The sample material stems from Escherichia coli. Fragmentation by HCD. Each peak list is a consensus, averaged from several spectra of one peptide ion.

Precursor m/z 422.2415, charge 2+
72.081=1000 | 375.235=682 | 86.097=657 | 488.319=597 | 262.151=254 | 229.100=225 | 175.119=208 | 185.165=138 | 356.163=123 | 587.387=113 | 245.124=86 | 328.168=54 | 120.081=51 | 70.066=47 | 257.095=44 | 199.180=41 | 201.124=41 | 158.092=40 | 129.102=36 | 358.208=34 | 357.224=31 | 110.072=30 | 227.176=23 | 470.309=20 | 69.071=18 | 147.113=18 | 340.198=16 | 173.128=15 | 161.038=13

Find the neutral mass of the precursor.
842.468 Da [(m/z − 1.00728) × 2].

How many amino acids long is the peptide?
It contains 7 residues.

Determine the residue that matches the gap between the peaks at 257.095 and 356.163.
It works out to 99.068, which fits valine (V) (residue mass 99.068).

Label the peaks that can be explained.
175.119 -> y1 +R | 262.151 -> y2 +S | 375.235 -> y3 +L | 488.319 -> y4 +I | 587.387 -> y5 +V | 257.095 -> b2 +C(pyrocam)L | 356.163 -> b3 +V | 158.092 -> y1-NH3 | 245.124 -> y2-NH3 | 357.224 -> y3-H2O | 358.208 -> y3-NH3 | 470.309 -> y4-H2O | 229.100 -> a2 | 328.168 -> a3 | 173.128 -> internal LS-CO | 199.180 -> internal IL-CO | 201.124 -> internal LS | 227.176 -> internal IL | 72.081 -> Imm-V | 86.097 -> Imm-L/I

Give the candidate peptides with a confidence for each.
C(pyrocam)LVILSR
Probability correct: 99%

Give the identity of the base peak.
That peak, m/z 72.081, is Imm-V: the immonium ion of valine.

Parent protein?
UPF0227 protein YcfP (ycfP, P0A8E1), residues 127 to 133.